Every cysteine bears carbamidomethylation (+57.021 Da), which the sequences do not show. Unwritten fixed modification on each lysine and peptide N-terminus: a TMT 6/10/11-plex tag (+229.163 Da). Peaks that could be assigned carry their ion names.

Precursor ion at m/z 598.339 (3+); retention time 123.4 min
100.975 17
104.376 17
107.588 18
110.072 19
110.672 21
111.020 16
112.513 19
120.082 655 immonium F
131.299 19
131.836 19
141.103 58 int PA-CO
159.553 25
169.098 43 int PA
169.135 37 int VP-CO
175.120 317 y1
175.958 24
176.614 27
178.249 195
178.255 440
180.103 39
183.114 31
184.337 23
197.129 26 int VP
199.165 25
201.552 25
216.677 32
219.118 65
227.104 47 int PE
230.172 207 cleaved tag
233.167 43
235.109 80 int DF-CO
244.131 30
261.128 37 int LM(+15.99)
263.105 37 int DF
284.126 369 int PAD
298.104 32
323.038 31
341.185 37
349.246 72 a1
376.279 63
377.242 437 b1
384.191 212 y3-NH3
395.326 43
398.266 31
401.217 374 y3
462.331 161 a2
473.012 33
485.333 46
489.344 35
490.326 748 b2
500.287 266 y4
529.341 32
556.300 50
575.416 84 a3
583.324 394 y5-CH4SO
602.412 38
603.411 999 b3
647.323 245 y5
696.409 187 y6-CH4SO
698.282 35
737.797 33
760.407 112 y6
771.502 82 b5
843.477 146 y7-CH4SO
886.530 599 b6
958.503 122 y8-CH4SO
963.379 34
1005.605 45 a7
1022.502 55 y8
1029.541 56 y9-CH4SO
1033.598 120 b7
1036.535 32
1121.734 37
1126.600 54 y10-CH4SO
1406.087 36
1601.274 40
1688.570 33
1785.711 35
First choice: FILPADFLM(+15.99)VPER (very high, 99%)
Modified residues: oxidation on M9; Elemental formula: C82[13C]4H134N17[15N]O21S; Share of listed intensity explained: 79%; Backbone bonds with an ion: 10 of 12; Source protein: Phage protein (Dhaf_1419, B8FNV0); Protein positions: 43-55; Residues whose order the peaks leave open: P4-A5, P11-E12

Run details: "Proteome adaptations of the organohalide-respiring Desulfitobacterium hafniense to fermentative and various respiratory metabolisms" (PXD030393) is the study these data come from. The sample derives from Desulfitobacterium hafniense DCB-2. Conditions of this sample: strain: DCB-2; material: cells; extract: OFF-Gel peptide fraction; fraction: 02. The proteins were cleaved with trypsin. These are HCD spectra acquired on Orbitrap Fusion Lumos.